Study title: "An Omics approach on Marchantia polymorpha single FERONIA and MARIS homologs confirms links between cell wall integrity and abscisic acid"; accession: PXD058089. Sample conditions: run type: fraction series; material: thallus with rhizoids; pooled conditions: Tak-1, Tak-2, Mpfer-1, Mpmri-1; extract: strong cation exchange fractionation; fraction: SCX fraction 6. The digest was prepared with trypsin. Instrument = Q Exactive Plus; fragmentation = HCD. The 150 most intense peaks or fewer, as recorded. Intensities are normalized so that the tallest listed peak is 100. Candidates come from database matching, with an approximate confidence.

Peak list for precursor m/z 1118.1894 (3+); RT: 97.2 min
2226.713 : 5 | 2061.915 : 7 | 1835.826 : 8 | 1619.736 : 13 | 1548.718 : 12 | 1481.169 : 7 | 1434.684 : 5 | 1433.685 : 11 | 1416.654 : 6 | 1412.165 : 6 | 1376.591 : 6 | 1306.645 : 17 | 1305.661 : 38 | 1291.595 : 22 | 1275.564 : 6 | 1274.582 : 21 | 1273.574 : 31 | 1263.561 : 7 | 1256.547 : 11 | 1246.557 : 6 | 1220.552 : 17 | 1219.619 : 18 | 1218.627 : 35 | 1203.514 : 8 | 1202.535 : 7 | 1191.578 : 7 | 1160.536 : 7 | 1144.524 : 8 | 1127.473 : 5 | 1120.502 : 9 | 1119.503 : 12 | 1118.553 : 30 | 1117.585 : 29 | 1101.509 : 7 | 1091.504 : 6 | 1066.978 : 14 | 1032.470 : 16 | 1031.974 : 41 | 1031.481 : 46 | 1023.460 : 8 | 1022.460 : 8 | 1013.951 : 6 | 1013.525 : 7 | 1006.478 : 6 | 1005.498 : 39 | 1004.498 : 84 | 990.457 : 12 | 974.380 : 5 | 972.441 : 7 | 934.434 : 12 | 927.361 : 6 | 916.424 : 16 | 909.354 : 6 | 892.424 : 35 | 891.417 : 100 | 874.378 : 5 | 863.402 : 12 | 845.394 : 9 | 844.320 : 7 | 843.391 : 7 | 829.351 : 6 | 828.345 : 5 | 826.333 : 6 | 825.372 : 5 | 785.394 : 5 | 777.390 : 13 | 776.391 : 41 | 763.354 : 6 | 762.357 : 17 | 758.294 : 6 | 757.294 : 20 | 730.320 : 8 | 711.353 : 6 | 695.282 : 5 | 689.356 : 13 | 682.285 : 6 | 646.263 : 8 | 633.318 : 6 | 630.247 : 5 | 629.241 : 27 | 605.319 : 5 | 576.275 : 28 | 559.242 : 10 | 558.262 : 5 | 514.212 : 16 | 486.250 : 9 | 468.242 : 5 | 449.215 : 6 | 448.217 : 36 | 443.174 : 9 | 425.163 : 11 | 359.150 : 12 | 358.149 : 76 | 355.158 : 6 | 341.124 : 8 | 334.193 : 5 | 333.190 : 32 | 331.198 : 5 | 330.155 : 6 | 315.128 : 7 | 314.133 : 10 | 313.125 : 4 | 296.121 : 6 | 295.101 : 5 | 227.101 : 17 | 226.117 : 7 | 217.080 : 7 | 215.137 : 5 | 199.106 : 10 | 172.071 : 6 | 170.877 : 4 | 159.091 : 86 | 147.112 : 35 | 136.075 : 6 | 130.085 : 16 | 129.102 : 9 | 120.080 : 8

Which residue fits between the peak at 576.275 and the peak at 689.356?
The gap is 113.081, which matches leucine or isoleucine (L/I), residue mass 113.084.

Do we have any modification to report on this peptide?
Modifications to report: none.

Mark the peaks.
- 147.112: y1 +K
- 333.190: y2 +W
- 448.217: y3 +D
- 576.275: y4 +Q
- 689.356: y5 +L
- 776.391: y6 +S
- 891.417: y7 +D
- 1004.498: y8 +I
- 1218.627: y10 +TL
- 1305.661: y11 +S
- 1031.481: y18(2+)
- 1619.736: y29(2+)
- 172.071: b2 +NG
- 358.149: b3 +W
- 730.320: b7
- 843.391: b8 +L
- 990.457: b9 +F
- 1220.552: b11 +ET
- 1291.595: b12 +A
- 129.102: y1-18
- 130.085: y1-17
- 558.262: y4-18
- 559.242: y4-17
- 1246.557: y22-18(2+)
- 341.124: b3-17
- 1202.535: b11-18
- 1203.514: b11-17
- 1273.574: b12-18
- 330.155: a3
- 199.106: PT internal
- 215.137: TL internal
- 217.080: ES internal
- 227.101: PE internal
- 296.121: PES-18 internal
- 314.133: PES internal
- 315.128: ADQ internal
- 443.174: PESE internal
- 486.250: PTSSL internal
- 514.212: PESEA internal
- 629.241: PESEAD internal
- 633.318: PTSSLF internal
- 120.080: imm F
- 159.091: imm W
- 334.193: y2 13C
- 359.150: b3 13C
- 630.247: PESEAD internal 13C
- 777.390: y6 13C
- 892.424: y7 13C
- 1005.498: y8 13C
- 1031.974: y18(2+) 13C
- 1032.470: y18(2+) 13C2
- 1274.582: b12-18 13C

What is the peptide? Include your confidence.
  NGWPTSSLFETAPESEADQSTLIDSLQDWK (very high, 99%)

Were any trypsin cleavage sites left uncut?
Count: 0.